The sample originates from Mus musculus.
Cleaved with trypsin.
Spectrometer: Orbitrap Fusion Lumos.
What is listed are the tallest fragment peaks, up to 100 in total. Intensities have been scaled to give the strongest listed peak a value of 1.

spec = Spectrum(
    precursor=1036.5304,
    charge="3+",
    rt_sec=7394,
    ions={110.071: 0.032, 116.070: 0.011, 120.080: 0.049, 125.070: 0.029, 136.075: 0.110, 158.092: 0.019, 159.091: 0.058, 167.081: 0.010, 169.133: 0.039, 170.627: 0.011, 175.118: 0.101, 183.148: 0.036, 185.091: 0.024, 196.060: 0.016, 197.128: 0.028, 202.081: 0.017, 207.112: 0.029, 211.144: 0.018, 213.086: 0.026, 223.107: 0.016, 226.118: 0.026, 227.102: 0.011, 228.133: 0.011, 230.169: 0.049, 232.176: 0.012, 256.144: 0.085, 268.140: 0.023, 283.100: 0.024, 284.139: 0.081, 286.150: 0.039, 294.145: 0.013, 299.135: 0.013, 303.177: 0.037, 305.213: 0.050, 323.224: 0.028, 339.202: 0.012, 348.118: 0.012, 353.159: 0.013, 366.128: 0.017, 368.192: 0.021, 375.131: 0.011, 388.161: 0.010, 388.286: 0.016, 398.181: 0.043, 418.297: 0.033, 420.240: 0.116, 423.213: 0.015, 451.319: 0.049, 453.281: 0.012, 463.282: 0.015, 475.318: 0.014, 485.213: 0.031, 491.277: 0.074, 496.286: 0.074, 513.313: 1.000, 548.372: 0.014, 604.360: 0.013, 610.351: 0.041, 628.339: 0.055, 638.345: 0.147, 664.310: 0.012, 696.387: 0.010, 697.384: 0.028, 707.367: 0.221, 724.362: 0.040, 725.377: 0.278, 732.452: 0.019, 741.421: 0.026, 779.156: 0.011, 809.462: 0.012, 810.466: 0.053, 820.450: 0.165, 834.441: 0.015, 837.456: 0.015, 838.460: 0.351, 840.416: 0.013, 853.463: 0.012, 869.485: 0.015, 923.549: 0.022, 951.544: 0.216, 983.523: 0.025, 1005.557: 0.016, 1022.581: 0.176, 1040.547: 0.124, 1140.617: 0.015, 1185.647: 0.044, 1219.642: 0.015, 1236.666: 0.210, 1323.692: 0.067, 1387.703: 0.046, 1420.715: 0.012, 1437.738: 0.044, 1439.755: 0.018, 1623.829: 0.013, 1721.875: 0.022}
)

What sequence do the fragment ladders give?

Precursor at m/z 1036.5304 and 3+, hence neutral mass 3106.569 Da.

Starting from water plus a proton (19.018), the y series reads from the C-terminus:
y1 175.118: +156.100 = R
y2 303.177: +128.059 = Q
y4 513.313: +210.136 = tentatively L/I + P, order unknown
y5 628.339: +115.026 = D
y6 741.421: +113.082 = L/I
y7 869.485: +128.064 = Q
y8 983.523: +114.038 = N
y9 1040.547: +57.024 = G
y11 1236.666: +196.119 = tentatively P + V, order unknown
y12 1323.692: +87.026 = S
y13 1437.738: +114.046 = N
y14 1623.829: +186.091 = W
Step from the final y ion to the whole peptide (MH+): 1483.75 = an open gap

b fragments, read from the N-terminus, starting with one proton (1.007):
b1 420.240: +419.233 = D with the terminal +304.21
b2 491.277: +71.037 = A
b3 638.345: +147.068 = F
b4 725.377: +87.032 = S
b5 838.460: +113.083 = L/I
b6 951.544: +113.084 = L/I
b7 1022.581: +71.037 = A
b8 1185.647: +163.066 = Y
b10 1387.703: +202.056 = tentatively D + S, order unknown

Joining the ladders at b 1387.703 and y 1623.829: 97.05 = P

From these steps alone: (+304.21)-DAFSLLAY[gap 202.056]PWNS[gap 196.119]GNQLD[gap 210.136]QR. L is written for L/I.

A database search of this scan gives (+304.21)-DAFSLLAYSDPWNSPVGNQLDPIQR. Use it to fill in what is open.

202.056 Da is SD, whose residues add up to 202.059.
196.119 Da is PV, whose residues add up to 196.121.
210.136 Da is PI, whose residues add up to 210.137.
Peptide mass: 3106.568 Da (calculated).

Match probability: 99%
Interpreted peaks:
120.080,immonium F
136.075,immonium Y
158.092,y1-17
159.091,immonium W
167.081,internal SP-18
169.133,internal PV-28
175.118,y1
183.148,internal PI-28
185.091,internal SP
197.128,internal PV
202.081,internal NS
211.144,internal PI
213.086,internal DP
256.144,internal PW-28
284.139,internal PW
286.150,y2-17
299.135,internal NSP
303.177,y2
305.213,cleaved tag
339.202,internal PIQ
348.118,internal YSD-18
366.128,internal YSD
368.192,internal PVGN
388.161,internal WNS
398.181,internal PWN
420.240,b1
463.282,a2
485.213,internal PWNS
491.277,b2
496.286,y4-17
513.313,y4
610.351,a3
628.339,y5
638.345,b3
697.384,a4
707.367,b4-18
725.377,b4
741.421,y6
810.466,a5
820.450,b5-18
838.460,b5
869.485,y7
923.549,a6
951.544,b6
983.523,y8
1022.581,b7
1040.547,y9
1185.647,b8
1219.642,y11-17
1236.666,y11
1323.692,y12
1387.703,b10
1420.715,y13-17
1437.738,y13
1623.829,y14